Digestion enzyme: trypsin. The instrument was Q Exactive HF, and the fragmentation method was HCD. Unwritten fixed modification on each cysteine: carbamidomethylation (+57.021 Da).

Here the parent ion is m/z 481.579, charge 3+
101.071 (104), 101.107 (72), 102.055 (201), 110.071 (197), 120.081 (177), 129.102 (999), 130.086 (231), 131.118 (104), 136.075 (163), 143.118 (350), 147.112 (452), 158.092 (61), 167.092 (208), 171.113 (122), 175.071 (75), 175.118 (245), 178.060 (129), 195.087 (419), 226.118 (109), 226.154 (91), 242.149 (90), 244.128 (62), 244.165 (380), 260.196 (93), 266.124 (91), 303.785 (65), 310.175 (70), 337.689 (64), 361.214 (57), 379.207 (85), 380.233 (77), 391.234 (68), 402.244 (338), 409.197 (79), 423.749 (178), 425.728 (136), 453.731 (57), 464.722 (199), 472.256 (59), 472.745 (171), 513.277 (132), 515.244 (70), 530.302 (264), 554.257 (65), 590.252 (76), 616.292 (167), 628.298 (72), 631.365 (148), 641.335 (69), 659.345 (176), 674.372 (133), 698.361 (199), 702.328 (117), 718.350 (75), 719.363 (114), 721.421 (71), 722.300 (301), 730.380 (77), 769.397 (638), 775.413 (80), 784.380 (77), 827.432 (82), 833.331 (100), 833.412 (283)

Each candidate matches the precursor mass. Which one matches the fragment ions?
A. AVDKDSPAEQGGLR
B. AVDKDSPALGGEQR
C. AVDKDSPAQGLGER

A.

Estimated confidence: 0.99
Peak annotations: 143.12 [a2], 402.24 [y4], 530.30 [y5], 175.12 [y1], 102.06 [imm(E)], 659.35 [y6], 616.29 [b6], 513.28 [y5-NH3], 171.11 [b2], 101.07 [imm(Q)], 827.43 [y8], 730.38 [y7], 784.38 [b8], 628.30 [y12-NH3^2], 101.11 [imm(K)], 515.24 [y10^2], 641.34 [y6-H2O], 158.09 [y1-NH3]